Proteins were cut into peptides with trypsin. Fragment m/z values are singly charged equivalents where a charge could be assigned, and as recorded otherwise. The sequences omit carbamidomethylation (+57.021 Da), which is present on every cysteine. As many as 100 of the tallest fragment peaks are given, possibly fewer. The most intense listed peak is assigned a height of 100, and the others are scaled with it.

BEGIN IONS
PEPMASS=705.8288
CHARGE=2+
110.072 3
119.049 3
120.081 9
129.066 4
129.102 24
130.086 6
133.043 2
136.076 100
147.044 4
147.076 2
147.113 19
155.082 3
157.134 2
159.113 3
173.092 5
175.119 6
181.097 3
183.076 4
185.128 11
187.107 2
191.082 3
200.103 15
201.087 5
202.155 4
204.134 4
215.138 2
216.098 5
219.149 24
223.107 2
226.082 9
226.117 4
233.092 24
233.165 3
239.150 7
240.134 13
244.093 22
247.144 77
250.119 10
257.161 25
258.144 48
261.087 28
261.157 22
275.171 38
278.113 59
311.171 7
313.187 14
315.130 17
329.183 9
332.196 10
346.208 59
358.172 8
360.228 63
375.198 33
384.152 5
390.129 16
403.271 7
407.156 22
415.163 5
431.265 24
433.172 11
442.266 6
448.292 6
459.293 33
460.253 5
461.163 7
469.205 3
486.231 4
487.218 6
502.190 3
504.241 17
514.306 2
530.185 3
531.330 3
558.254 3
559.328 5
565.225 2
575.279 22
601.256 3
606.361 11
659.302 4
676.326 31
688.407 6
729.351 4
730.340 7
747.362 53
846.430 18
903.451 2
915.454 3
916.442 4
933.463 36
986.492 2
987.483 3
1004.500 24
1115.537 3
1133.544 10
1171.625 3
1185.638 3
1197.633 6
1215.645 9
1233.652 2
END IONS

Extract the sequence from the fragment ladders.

Converting the precursor at m/z 705.8288 (2+) to neutral mass gives 1409.643 Da.

We read the y series from the C-terminus, starting from water plus a proton (19.018):
y1 147.113: +128.095 = K
y2 204.134: +57.021 = G
y3 261.157: +57.023 = G
y4 375.198: +114.041 = N
y5 504.241: +129.043 = E
y6 575.279: +71.038 = A
y7 676.326: +101.047 = T
y8 747.362: +71.036 = A
y9 846.430: +99.068 = V
y10 933.463: +87.033 = S
y11 1004.500: +71.037 = A
y12 1133.544: +129.044 = E
Taking the last y ion from MH+ leaves 277.11 = a gap that fits N + Y (order open)

Stepping through the b ions from the N-terminus, beginning from a proton (1.007):
b2 278.113: +277.106 = a gap that fits N + Y (order open)
b3 407.156: +129.043 = E
b5 565.225: +158.069 = a gap that fits A + S, or G + T (order open)

The steps fix <gap 277.106>EASVATAENGGK, where a mass stands for residues that they leave open.

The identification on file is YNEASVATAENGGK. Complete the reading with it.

277.106 Da is YN, whose residues add up to 277.106.
The whole peptide comes to 1409.642 Da, against 1409.643 measured.

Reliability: confident
Peak identities: 147.113 [y1]; 204.134 [y2]; 261.157 [y3]; 375.198 [y4]; 504.241 [y5]; 575.279 [y6]; 676.326 [y7]; 747.362 [y8]; 846.430 [y9]; 933.463 [y10]; 1004.500 [y11]; 1133.544 [y12]; 278.113 [b2]; 407.156 [b3]; 565.225 [b5]; 129.102 [y1-H2O]; 130.086 [y1-NH3]; 187.107 [y2-NH3]; 358.172 [y4-NH3]; 486.231 [y5-H2O]; 487.218 [y5-NH3]; 558.254 [y6-NH3]; 659.302 [y7-NH3]; 729.351 [y8-H2O]; 730.340 [y8-NH3]; 915.454 [y10-H2O]; 916.442 [y10-NH3]; 986.492 [y11-H2O]; 987.483 [y11-NH3]; 1115.537 [y12-H2O]; 261.087 [b2-NH3]; 390.129 [b3-NH3]; 461.163 [b4-NH3]; 250.119 [a2]; 155.082 [internal AT-H2O]; 173.092 [internal AT]; 183.076 [internal EA-H2O]; 201.087 [internal EA]; 216.098 [internal NE-CO]; 226.082 [internal NE-H2O]; 240.134 [internal ASV-H2O]; 244.093 [internal NE]; 258.144 [internal ASV]; 315.130 [internal NEA]; 329.183 [internal ASVA]; 136.076 [imm Y]